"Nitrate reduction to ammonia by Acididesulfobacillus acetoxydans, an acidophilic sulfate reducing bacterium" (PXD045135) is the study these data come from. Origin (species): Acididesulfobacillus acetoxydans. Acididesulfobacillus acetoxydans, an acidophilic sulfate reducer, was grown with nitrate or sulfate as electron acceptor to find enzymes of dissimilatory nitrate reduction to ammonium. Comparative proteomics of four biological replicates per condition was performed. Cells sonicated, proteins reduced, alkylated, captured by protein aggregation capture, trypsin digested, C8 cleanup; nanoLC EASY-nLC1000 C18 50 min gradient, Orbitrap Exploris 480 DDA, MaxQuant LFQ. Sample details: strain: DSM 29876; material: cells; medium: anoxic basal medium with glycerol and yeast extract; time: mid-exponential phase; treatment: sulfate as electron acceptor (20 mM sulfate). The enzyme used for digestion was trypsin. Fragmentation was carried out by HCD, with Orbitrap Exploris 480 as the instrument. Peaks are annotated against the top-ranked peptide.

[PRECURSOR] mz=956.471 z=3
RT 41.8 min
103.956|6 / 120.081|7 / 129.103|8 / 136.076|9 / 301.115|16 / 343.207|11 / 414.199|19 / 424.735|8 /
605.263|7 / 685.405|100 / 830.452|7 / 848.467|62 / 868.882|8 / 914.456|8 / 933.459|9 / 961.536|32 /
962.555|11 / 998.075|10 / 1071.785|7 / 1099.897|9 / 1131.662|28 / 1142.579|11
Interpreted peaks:
- 120.081: immonium F
- 136.076: immonium Y
- 301.115: b3+
- 343.207: y7++
- 414.199: b4+
- 424.735: y8++
- 685.405: y7+
- 830.452: y8-H2O+
- 848.467: y8+
- 961.536: y9+
- 1131.662: y11+
Ranking:
  DANLMNGDAFGGPTGGNFGLLYPAGTIAR - 60%
  something else - 40%
Observed mass: 2866.391 Da